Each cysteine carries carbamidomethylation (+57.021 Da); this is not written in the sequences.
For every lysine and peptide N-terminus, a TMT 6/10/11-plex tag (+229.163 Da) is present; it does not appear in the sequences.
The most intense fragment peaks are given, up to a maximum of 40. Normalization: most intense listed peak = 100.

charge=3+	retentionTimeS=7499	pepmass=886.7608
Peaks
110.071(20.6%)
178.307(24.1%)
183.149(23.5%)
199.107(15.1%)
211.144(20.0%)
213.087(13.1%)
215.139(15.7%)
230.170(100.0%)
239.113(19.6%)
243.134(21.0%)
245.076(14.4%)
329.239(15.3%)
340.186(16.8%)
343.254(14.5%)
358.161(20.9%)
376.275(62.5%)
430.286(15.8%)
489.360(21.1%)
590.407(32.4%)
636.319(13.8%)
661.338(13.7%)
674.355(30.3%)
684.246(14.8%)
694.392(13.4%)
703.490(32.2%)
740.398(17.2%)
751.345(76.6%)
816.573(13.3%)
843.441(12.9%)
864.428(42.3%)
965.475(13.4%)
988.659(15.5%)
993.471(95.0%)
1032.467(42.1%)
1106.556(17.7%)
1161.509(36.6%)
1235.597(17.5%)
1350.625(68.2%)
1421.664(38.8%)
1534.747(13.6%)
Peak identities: 329.239: b1, 430.286: b2, 674.355: b4, 1032.467: b7, 1161.509: b8, 230.170: intact tag
Assignment: VTEDENDEPIEIPSEDDGTVLL
Estimated confidence: 60%
Other contenders: none in contention
Precursor neutral mass: 2657.261 Da

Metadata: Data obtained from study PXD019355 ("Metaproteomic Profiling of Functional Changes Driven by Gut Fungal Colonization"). Taxon: Mus musculus. The protease here was trypsin. These are HCD spectra acquired on Orbitrap Fusion Lumos.